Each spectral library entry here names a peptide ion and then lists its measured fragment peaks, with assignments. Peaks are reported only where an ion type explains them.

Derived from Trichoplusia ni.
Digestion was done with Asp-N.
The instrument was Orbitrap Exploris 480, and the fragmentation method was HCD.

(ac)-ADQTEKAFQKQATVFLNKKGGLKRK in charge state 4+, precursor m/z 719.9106
120.081   25 <F immonium>
129.102   100 <y1-H2O>
229.082   17 <b2>
243.146   9 <int NK>
244.094   24 <int DQ>
357.141   8 <b3>
393.769   20 <y7 2+>
440.179   7 <b4-H2O>
458.189   14 <b4>
563.349   8 <y15 3+>
569.221   8 <b5-H2O>
571.381   11 <y10 2+>
601.412   6 <y5>
606.050   11 <y16 3+>
606.382   19 <y16 3+ 13C>
644.917   34 <y11 2+>
650.323   8 <b11-H2O 2+>
650.822   9 <b11-NH3 2+>
658.438   77 <y6>
659.328   14 <b11 2+>
691.649   8 <y24 4+>
691.900   12 <y24 4+ 13C>
692.144   9 <y24 4+ 13C2>
694.449   10 <y12 2+>
694.845   7 <b12 2+>
715.399   6 <precursor-H2O 4+>
715.654   22 <precursor-NH3 4+>
715.906   29 <precursor-NH3 4+ 13C>
736.464   8 <y13-NH3 2+>
744.973   50 <y13 2+>
764.137   17 <y20 3+>
768.354   8 <b7-H2O>
771.981   17 <y14-NH3 2+>
780.492   80 <y14 2+>
786.368   24 <b7>
786.530   38 <y7>
807.151   7 <y21 3+>
807.486   15 <y21 3+ 13C>
836.013   30 <y15-NH3 2+>
840.829   28 <y22 3+>
844.521   58 <y15 2+>
908.568   27 <y16 2+>
914.629   13 <y8>
933.430   21 <b8>
1028.673   15 <y9>
1061.500   14 <b9>
1081.658   6 <y19 2+>
1141.752   6 <y10>
1189.596   9 <b10>
Estimated confidence: secure, 99%